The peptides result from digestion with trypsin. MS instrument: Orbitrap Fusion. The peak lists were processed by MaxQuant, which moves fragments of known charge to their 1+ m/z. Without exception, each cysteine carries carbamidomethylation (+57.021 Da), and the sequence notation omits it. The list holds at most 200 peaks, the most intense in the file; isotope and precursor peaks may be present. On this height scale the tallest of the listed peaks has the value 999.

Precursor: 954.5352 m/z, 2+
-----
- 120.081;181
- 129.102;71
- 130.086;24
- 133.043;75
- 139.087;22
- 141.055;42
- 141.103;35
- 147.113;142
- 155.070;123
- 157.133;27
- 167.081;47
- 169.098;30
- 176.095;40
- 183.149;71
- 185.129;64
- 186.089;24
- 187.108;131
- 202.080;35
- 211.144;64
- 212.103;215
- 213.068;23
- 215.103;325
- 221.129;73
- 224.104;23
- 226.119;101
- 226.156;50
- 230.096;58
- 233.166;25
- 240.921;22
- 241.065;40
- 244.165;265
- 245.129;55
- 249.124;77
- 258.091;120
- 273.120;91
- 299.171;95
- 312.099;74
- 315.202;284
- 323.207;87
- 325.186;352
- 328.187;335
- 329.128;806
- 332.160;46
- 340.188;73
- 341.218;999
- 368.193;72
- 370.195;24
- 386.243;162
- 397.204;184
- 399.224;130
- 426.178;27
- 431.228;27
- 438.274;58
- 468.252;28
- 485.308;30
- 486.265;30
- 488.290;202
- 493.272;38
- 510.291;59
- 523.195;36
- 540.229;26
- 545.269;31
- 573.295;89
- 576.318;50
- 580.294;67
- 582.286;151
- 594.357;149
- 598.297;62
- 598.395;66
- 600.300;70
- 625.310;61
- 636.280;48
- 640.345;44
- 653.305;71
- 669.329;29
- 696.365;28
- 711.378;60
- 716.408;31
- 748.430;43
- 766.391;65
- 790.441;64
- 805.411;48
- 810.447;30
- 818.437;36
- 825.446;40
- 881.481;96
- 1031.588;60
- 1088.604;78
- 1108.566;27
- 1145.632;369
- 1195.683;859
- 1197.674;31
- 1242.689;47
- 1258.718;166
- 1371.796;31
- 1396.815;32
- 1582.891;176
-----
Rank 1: DVLANSLPQVSWIVAPAK
Reliability: probable
Runners-up: DVLANSLPQVSWIVAAPK (outside chance)
PTMs: none; Calculated monoisotopic mass: 1907.0516 Da; Intensity explained: 33%; Observed mass: 1907.056 Da
What each peak is for the leading candidate: 129.10 y1-H2O; 130.09 y1-NH3; 147.11 y1; 187.11 a2; 215.10 b2; 273.12 int. ANS; 299.17 int. LAN; 315.20 y3; 325.19 int. PQV; 328.19 b3; 386.24 y4; 399.22 b4; 438.27 int. LPQV; 485.31 y5; 582.29 b6-H2O; 598.30 int. PQVSW; 598.40 y6; 600.30 b6; 711.38 int. PQVSWI; 1195.68 y11